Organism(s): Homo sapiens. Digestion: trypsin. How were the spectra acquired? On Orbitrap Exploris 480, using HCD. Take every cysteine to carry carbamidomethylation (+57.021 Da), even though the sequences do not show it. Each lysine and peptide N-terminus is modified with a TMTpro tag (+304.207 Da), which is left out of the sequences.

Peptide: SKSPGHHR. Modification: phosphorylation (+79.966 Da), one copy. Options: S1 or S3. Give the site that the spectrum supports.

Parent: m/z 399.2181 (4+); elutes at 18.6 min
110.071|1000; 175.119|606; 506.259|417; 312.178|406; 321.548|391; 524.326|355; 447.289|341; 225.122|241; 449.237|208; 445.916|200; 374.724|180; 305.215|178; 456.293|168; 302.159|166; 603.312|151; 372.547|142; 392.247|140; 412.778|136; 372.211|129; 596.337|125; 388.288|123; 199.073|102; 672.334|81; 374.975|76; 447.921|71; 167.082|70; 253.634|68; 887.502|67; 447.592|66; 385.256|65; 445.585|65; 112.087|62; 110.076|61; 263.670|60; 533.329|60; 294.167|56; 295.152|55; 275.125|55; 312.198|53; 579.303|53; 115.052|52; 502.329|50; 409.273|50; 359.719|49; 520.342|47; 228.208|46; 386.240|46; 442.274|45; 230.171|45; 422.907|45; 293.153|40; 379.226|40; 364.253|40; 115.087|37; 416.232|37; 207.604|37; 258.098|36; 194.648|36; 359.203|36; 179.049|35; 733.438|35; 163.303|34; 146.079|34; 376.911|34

Localized to S3: SKS(+79.97)PGHHR. With the modification on S3 there is a fit to b1 at 392.247 and b2²⁺ at 412.778; with it on S1 there is not.

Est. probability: 0.99
Fragment assignments: 110.071: Imm-H, 112.087: Imm-R-NH3, 175.119: y1, 225.122: y3²⁺, 253.634: y4²⁺, 275.125: internal HH, 294.167: y2-H2O, 295.152: y2-NH3, 302.159: y5²⁺, 305.215: intact tag, 312.178: y2, 364.253: a1, 374.724: parent-H3PO4⁴⁺, 374.975: parent-H3PO4⁴⁺ 13C, 392.247: b1, 412.778: b2²⁺, 447.289: b3-H3PO4²⁺, 449.237: y3, 506.259: y4, 524.326: b5-H3PO4²⁺, 603.312: y5, 672.334: y6-H3PO4